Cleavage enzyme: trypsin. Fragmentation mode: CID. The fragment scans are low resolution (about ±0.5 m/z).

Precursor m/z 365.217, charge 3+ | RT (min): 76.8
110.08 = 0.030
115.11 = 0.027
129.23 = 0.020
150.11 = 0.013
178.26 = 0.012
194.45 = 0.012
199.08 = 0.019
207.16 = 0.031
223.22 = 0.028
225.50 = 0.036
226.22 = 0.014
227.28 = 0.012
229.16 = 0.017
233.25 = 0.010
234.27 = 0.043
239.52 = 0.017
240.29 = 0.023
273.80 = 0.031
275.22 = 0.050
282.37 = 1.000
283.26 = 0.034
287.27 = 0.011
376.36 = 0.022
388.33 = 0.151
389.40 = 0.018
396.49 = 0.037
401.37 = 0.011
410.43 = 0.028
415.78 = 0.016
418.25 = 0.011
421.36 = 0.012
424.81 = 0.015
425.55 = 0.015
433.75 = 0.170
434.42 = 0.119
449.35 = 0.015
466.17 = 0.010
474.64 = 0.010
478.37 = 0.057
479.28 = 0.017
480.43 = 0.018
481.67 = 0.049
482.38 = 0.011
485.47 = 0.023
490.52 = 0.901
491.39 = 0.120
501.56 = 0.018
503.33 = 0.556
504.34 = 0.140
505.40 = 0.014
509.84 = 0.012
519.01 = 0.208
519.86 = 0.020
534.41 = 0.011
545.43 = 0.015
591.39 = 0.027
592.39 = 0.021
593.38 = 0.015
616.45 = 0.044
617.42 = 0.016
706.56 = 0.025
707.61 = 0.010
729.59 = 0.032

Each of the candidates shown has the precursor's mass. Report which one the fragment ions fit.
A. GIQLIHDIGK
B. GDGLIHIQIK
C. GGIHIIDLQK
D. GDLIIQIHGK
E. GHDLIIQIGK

C. b and y ion matches: 3 for A, 8 for B, 16 for C, 3 for D and 4 for E.

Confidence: 99%
Explained peaks:
110.08  imm. H
115.11  b2
275.22  y2
388.33  y3
389.40  y3 isotope
410.43  b8(2+)
433.75  y7(2+)
478.37  b5
479.28  b5 isotope
490.52  y8(2+)
503.33  y4
504.34  y4 isotope
519.01  y9(2+)
591.39  b6
616.45  y5
617.42  y5 isotope
706.56  b7
707.61  b7 isotope
729.59  y6